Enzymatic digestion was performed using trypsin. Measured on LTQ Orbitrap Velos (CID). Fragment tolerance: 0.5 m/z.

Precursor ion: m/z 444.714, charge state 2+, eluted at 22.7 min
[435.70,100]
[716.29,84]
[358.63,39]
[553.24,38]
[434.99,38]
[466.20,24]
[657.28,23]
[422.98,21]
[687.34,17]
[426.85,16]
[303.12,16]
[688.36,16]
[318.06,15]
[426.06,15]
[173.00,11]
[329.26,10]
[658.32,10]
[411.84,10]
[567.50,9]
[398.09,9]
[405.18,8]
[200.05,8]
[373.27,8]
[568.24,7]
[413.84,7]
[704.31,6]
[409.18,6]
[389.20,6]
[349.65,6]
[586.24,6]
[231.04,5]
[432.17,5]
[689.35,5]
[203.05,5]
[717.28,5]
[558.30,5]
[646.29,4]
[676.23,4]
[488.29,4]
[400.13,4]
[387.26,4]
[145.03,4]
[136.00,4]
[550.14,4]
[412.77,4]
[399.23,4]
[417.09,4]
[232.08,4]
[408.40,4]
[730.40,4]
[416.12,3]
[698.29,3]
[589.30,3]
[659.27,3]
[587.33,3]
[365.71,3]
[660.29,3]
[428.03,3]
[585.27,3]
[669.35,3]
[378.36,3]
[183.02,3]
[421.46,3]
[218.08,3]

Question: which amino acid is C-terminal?
Arginine, i.e. R.

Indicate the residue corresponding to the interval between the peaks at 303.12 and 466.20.
A residue mass of 163.06, that of tyrosine (Y), matches the observed gap of 163.08.

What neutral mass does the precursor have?
Subtract 1.00728 from the m/z and multiply the result by 2: 887.413 Da.

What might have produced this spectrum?
ATYSYAGR, probability 0.99

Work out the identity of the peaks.
immonium Y 136.00, a_2 145.03, b_2 173.00, y_2 232.08, y_3 303.12, b_3-H2O 318.06, y_6^2 358.63, b_4-H2O 405.18, parent-H2O^2 435.70, y_4 466.20, y_5 553.24, b_5-H2O 568.24, b_5 586.24, b_5 M+1 587.33, b_6 657.28, b_6 M+1 658.32, y_6-H2O 698.29, y_6 716.29, y_6 M+1 717.28

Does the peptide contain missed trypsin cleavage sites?
None.

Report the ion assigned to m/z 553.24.
The signal at m/z 553.24 is annotated y_5: the last 5 residues (SYAGR), charge 1+.